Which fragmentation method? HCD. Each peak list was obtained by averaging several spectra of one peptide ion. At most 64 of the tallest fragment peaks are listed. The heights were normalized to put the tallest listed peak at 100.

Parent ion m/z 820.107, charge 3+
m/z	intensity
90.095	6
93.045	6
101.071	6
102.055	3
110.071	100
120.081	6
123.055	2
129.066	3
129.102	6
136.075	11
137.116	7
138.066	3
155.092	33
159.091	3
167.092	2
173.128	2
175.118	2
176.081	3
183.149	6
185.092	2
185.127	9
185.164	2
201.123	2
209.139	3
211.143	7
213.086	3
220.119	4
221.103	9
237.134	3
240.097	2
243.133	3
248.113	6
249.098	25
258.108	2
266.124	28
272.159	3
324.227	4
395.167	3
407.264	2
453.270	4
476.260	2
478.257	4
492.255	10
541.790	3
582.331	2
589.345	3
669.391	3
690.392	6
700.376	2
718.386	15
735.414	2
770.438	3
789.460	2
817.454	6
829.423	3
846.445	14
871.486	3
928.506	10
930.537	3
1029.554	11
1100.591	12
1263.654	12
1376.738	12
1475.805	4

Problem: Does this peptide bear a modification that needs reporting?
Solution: Yes, namely a heavy SILAC label on R22.

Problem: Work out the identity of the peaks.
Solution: 101.071 is Imm-Q, 102.055 is Imm-E, 110.071 is Imm-H, 136.075 is Imm-Y, 173.128 is IS-CO internal, 183.149 is PL-CO internal, 185.127 is y1, 201.123 is IS internal, 209.139 is HV-CO internal, 211.143 is PL internal, 237.134 is HV internal, 240.097 is EQ-H2O internal, 243.133 is LE internal, 248.113 is b2-H2O, 249.098 is b2-NH3, 258.108 is EQ internal, 266.124 is b2, 272.159 is y2, 324.227 is PLL internal, 395.167 is EQH internal, 453.270 is PLLE internal, 476.260 is b4, 492.255 is b8 2+, 541.790 is b9 2+, 589.345 is b5, 669.391 is y6, 690.392 is a6, 700.376 is b6-H2O, 718.386 is b6, 770.438 is y7, 829.423 is b7-NH3, 846.445 is b7, 871.486 is y8, 928.506 is y9, 1029.554 is y10, 1100.591 is y11, 1263.654 is y12, 1376.738 is y13, 1475.805 is y14

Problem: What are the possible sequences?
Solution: {"HQPLLEQHVLYATGTTGNLISR[+10.0083]": "99%"}